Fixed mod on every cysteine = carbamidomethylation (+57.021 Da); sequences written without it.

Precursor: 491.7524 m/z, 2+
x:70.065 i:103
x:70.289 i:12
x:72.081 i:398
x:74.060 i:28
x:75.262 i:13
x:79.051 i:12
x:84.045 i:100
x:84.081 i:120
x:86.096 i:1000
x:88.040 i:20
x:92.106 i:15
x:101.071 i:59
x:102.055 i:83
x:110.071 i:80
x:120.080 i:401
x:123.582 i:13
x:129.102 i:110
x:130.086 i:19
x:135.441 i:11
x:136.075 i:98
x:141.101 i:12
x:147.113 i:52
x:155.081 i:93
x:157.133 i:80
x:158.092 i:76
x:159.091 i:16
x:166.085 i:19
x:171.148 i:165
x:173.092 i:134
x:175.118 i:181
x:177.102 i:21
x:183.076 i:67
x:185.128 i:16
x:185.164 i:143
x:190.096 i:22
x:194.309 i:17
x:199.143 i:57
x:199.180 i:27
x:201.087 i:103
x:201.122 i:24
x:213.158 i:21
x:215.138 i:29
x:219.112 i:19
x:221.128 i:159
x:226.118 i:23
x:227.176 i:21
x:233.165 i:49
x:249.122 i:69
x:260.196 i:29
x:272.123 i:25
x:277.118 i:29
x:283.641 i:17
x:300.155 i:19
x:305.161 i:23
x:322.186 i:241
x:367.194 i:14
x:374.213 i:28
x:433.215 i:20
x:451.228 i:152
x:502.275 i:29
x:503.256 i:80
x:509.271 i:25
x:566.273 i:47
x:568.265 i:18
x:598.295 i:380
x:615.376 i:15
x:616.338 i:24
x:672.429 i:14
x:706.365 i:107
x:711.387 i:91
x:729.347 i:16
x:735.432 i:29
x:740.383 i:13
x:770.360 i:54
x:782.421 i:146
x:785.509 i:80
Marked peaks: immonium E-H2O 84.045 | immonium L/I 86.096 | a1 102.055 | immonium F 120.080 | int(AL-CO) 157.133 | y1-NH3 158.092 | a2 173.092 | y1 175.118 | b2-H2O 183.076 | int(AL) 185.128 | b2 201.087 | int(FE-CO) 249.122 | b3 272.123 | int(FE) 277.118 | y2-NH3 305.161 | y2 322.186 | b4-H2O 367.194 | y3-H2O 433.215 | y3 451.228 | y4 598.295 | y6 782.421
Top hit: EAALFEFR - almost certain, 99%
Modified residues: none
Monoisotopic mass: 981.4920 Da
Matched intensity: 54%
Bond coverage: 6 of 7
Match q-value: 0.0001
Precursor neutral mass: 981.490 Da

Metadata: The sample originates from Mytilus edulis. Sample details: material: digestive gland mitochondria; extract: phosphoprotein enrichment; treatment: hypoxia-reoxygenation (10 min anoxia, 15 min reoxygenation). Cleavage enzyme: trypsin. Data acquired on Q Exactive.